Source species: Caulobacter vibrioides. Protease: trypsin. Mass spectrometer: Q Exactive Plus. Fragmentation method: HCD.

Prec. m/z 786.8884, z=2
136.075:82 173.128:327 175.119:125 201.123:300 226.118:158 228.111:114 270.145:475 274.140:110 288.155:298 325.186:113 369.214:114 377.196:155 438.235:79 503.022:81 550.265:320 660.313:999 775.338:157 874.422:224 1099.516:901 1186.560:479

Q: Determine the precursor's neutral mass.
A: That works out to 1571.762 Da: (m/z − 1.00728) × 2.

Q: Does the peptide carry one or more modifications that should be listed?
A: No reportable modification.

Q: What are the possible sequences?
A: SLSVSPQVDPADMAR
Estimated confidence: very high

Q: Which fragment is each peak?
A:
- 173.128: a2+
- 175.119: y1+
- 201.123: b2+
- 226.118: PQ internal
- 270.145: b3-H2O+
- 274.140: SVS internal
- 288.155: b3+
- 325.186: PQV internal
- 369.214: b4-H2O+
- 377.196: y3+
- 550.265: y10++
- 660.313: y6+
- 775.338: y7+
- 1099.516: y10+
- 1186.560: y11+

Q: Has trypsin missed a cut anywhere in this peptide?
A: No, none.

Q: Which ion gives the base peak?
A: The peak at m/z 660.313 is the ion y6+, which here means the last 6 residues (PADMAR), charge 1+.

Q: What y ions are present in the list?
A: y1, y3, y6, y7, y10 and y11.